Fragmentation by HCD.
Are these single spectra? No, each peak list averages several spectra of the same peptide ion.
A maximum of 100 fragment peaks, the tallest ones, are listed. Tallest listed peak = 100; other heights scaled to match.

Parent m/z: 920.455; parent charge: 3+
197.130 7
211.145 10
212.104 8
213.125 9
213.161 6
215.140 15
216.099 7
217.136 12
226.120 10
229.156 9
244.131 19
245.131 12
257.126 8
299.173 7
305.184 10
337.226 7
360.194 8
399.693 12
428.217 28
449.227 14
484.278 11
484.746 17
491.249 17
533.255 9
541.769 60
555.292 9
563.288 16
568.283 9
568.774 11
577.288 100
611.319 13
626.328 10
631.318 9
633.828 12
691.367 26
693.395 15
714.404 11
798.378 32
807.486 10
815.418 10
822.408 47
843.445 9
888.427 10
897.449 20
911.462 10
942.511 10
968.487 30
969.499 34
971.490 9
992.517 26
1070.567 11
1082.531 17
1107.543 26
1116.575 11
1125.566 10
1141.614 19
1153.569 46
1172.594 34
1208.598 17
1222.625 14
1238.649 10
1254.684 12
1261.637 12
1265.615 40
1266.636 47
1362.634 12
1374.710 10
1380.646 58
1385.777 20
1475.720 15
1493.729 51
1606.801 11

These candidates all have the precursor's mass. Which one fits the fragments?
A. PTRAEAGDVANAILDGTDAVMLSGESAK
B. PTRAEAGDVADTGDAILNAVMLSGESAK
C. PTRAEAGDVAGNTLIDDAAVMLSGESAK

A. b and y ions that find a matching peak: 25 for A, 14 for B and 14 for C.

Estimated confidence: confident, 99%
Ions assigned: 305.184 -> y3, 491.249 -> y5, 691.367 -> y7, 822.408 -> y8, 992.517 -> y10, 1107.543 -> y11, 1208.598 -> y12, 1265.615 -> y13, 1380.646 -> y14, 1493.729 -> y15, 1606.801 -> y16, 555.292 -> b5, 626.328 -> b6, 798.378 -> b8, 399.693 -> b8++, 897.449 -> b9, 449.227 -> b9++, 968.487 -> b10, 484.746 -> b10++, 1082.531 -> b11, 541.769 -> b11++, 1153.569 -> b12, 577.288 -> b12++, 633.828 -> b13++, 969.499 -> b20++, 1362.634 -> y14-H2O, 1475.720 -> y15-H2O, 533.255 -> b11-NH3++, 568.283 -> b12-H2O++, 568.774 -> b12-NH3++, 1125.566 -> a12, 217.136 -> internal-ML-CO, 245.131 -> internal-ML, 257.126 -> internal-ANA, 299.173 -> internal-NAI, 1266.636 -> y13 isotope